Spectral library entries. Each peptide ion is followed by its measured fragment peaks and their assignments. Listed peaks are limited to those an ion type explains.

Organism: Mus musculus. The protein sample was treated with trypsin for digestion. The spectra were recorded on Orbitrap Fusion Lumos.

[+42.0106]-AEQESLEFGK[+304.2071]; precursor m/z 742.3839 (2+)
114.055;139 [b1]
173.128;26 [internal SL-CO]
199.071;22 [internal ES-H2O]
201.123;21 [internal SL]
217.082;17 [internal ES]
230.113;35 [internal EQ-CO]
240.098;442 [internal EQ-H2O]
243.097;313 [b2]
243.134;35 [internal LE]
258.108;502 [internal EQ]
305.214;78 [intact tag]
312.156;27 [internal ESL-H2O]
327.130;208 [internal QES-H2O]
330.165;26 [internal ESL]
345.140;50 [internal QES]
353.145;29 [b3-H2O]
369.141;121 [internal EQE-H2O]
371.156;321 [b3]
387.151;134 [internal EQE]
451.320;251 [y1]
459.208;15 [internal ESLE]
474.183;18 [internal EQES]
482.188;38 [b4-H2O]
500.199;346 [b4]
508.342;999 [y2]
559.236;16 [a5]
569.220;351 [b5-H2O]
587.230;93 [b5]
655.409;803 [y3]
682.304;74 [b6-H2O]
766.442;110 [y4-H2O]
784.453;503 [y4]
897.536;139 [y5]
966.556;21 [y6-H2O]
984.568;192 [y6]
1095.598;20 [y7-H2O]
1113.609;53 [y7]
Certainty: 99%

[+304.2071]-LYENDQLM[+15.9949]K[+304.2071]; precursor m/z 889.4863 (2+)
136.076;88 [imm(Y)]
305.214;806 [intact tag]
390.303;366 [a1]
418.298;999 [b1]
451.319;948 [y1]
534.357;566 [y2-CH4SO]
553.365;131 [a2]
581.361;334 [b2]
598.355;143 [y2]
647.441;260 [y3-CH4SO]
710.403;325 [b3]
711.435;109 [y3]
775.499;350 [y4-CH4SO]
824.448;227 [b4]
839.498;109 [y4]
939.474;838 [b5]
954.522;84 [y5]
1004.565;111 [y6-CH4SO]
1039.535;162 [a6]
1067.531;621 [b6]
1133.613;126 [y7-CH4SO]
1152.621;148 [a7]
1163.596;115 [b7-NH3]
1180.613;442 [b7]
1263.654;153 [b8-CH4SO]
1296.675;261 [y8-CH4SO]
1327.650;128 [b8]
Certainty: 99%

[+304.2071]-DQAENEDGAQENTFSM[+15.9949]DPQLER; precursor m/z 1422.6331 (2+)
175.118;98 [y1]
226.118;56 [internal PQ]
339.202;24 [internal PQL]
420.240;191 [b1]
548.297;79 [b2]
591.339;25 [a3]
619.337;83 [b3]
624.345;24 [y5-H2O]
625.329;26 [y5-NH3]
642.355;999 [y5]
748.377;97 [b4]
862.420;53 [b5]
927.448;28 [y8-CH4SO]
963.461;21 [a6]
991.457;59 [b6]
1106.487;136 [b7]
1163.510;45 [b8]
1234.546;36 [b9]
1362.597;47 [b10]
1674.766;29 [y15-CH4SO]
Certainty: 99%

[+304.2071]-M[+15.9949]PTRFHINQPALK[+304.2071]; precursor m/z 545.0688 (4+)
110.071;143 [imm(H)]
141.102;127 [internal PA-CO]
169.097;137 [internal PA]
282.181;34 [internal PAL]
305.214;195 [intact tag]
403.728;34 [b4++]
451.320;999 [y1]
452.252;60 [b1]
564.404;861 [y2]
635.441;302 [y3]
732.494;532 [y4]
843.525;36 [y5-NH3]
1026.581;356 [b6-CH4SO]
1062.584;206 [a6]
1090.578;795 [b6]
1139.667;125 [b7-CH4SO]
1175.667;62 [a7]
1203.665;162 [b7]
1253.713;351 [b8-CH4SO]
1289.712;69 [a8]
1317.708;617 [b8]
1381.769;277 [b9-CH4SO]
1417.769;191 [a9]
1428.742;147 [b9-NH3]
1445.765;547 [b9]
Certainty: 99%

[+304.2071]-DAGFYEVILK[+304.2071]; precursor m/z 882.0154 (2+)
136.075;73 [imm(Y)]
305.213;183 [intact tag]
420.240;637 [b1]
451.318;890 [y1]
491.277;143 [b2]
548.297;218 [b3]
564.402;618 [y2]
667.371;199 [a4]
677.486;472 [y3]
695.366;515 [b4]
776.554;265 [y4]
830.428;74 [a5]
858.428;353 [b5]
905.594;103 [y5]
959.475;79 [a6]
987.469;908 [b6]
1058.548;145 [a7]
1068.654;227 [y6]
1086.537;999 [b7]
1199.622;697 [b8]
1272.743;105 [y8]
1312.703;340 [b9]
1343.784;161 [y9]
Certainty: 99%